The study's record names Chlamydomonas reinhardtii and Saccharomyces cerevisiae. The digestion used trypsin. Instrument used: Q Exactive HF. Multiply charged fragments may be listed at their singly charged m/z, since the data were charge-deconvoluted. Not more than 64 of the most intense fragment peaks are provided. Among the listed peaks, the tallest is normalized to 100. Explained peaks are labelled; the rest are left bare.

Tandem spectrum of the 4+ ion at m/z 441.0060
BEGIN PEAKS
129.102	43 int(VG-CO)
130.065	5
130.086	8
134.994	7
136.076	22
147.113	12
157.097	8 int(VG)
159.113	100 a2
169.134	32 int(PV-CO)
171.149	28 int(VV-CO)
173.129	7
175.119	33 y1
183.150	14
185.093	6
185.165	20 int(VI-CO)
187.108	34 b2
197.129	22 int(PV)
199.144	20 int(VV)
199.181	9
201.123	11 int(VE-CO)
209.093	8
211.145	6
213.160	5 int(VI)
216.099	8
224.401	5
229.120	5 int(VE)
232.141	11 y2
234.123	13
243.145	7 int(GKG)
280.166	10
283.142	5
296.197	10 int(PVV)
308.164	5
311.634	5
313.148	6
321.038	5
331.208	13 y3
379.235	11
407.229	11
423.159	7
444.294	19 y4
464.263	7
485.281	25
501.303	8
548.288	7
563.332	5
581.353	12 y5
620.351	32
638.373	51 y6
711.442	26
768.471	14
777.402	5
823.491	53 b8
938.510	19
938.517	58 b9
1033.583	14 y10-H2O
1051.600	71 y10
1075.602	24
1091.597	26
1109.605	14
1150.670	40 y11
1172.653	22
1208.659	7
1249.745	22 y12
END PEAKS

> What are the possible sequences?
SVEPVVVIDGKGHLVGR (firm, 99%)

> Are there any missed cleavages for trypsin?
The count is 1, after K11.

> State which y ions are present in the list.
y1, y2, y3, y4, y5, y6, y10, y11 and y12.

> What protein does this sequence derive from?
Large ribosomal subunit protein uL13A (RPL16A, P26784, Saccharomyces cerevisiae), residues 2 to 18.

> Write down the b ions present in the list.
b2, b8 and b9.